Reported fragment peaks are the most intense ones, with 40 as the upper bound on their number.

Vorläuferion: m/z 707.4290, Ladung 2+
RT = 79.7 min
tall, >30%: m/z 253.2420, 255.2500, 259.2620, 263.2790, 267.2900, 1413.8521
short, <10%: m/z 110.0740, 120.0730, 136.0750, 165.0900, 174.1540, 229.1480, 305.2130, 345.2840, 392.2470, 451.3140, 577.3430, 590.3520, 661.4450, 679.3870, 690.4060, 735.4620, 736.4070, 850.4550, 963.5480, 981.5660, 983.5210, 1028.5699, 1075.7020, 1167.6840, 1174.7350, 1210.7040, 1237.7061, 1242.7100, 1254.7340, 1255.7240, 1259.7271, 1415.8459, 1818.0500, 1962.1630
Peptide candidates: {"(tmtpro)-SSSLGNLK(tmtpro)": 0.90}
Formula: C49[13C]14H110N12[15N]4O19; Precursor neutral mass: 1412.843 Da; Order not fixed by the main ion series: S2-L4
Assigned peaks:
mz,ion
451.3140,y1 +K(tmtpro)
735.4620,y4 +GNL
392.2470,b1 +(tmtpro)-S
679.3870,b4 +SSL
736.4070,b5 +G
850.4550,b6 +N
963.5480,b7 +L
1413.8521,precursor
305.2130,intact tag

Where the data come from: The sample under study is from Cricetulus griseus. Sample details: run type: fraction series; strain: CHO-K1 GS; material: cells; extract: tryptic peptides, high pH reversed-phase fraction; fraction: fraction 4. The digesting enzyme was trypsin. Instrument: timsTOF Pro.